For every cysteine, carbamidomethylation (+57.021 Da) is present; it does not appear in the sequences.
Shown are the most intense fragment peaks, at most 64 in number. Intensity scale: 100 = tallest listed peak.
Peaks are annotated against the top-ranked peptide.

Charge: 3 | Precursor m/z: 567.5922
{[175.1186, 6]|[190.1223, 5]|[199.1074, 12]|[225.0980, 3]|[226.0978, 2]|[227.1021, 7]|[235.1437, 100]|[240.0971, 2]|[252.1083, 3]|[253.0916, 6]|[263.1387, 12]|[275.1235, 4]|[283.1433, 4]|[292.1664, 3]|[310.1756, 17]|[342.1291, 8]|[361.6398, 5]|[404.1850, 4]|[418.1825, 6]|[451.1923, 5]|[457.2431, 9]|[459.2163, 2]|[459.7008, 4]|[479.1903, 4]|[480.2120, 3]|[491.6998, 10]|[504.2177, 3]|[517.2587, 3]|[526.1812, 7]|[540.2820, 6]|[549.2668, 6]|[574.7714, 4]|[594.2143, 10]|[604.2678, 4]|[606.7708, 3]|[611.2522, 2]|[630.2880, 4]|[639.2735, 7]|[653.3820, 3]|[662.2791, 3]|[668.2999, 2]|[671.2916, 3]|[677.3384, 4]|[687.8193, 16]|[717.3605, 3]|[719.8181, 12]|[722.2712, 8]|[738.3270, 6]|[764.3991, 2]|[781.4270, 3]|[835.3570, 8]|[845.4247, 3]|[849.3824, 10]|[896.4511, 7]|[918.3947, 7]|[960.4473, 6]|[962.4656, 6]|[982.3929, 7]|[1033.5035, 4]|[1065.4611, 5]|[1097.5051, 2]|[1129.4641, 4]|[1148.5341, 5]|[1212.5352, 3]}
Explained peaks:
mz,ion
310.1756,y2 +YK
457.2431,y3 +F
717.3605,y5 +LM[+15.9949]
845.4247,y6 +Q
960.4473,y7 +D
1212.5352,y9 +DH
606.7708,y9(2+)
671.2916,y10(2+) +E
719.8181,y11(2+) +P
480.2120,y11(3+)
263.1387,b2 +YV
292.1664,y2-18
540.2820,y4-64
781.4270,y6-64
896.4511,y7-64
1033.5035,y8-64
1148.5341,y9-64
574.7714,y9-64(2+)
687.8193,y11-64(2+)
235.1437,a2
199.1074,int. PE-28
225.0980,int. DH-28
227.1021,int. PE
253.0916,int. DH
342.1291,int. PED
479.1903,int. PEDH
594.2143,int. PEDHD
722.2712,int. PEDHDQ
Best match: YVPEDHDQLM[+15.9949]FYK [near certain, 99%]
Modifications: oxidation on M10
Elemental formula: C78H109N17O24S
Explained intensity: 62%
Neutral mass: 1699.755 Da
Order not fixed by the main ion series: Y1-V2, D5-H6, L9-M10, Y12-K13
Probable second peptide in the scan: NHNCLVLGDQSTWR (3+, m/z 567.27): y1 175.1186, b2 252.1083, b4 526.1812, y5 677.3384, y7 849.3824, y8 962.4656

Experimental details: Derived from Cupriavidus metallidurans CH34. Sample conditions: medium: Tris-buffered mineral salt medium with sodium gluconate. Digestion enzyme: trypsin. Spectra were acquired by HCD fragmentation; the instrument was Orbitrap Exploris 480.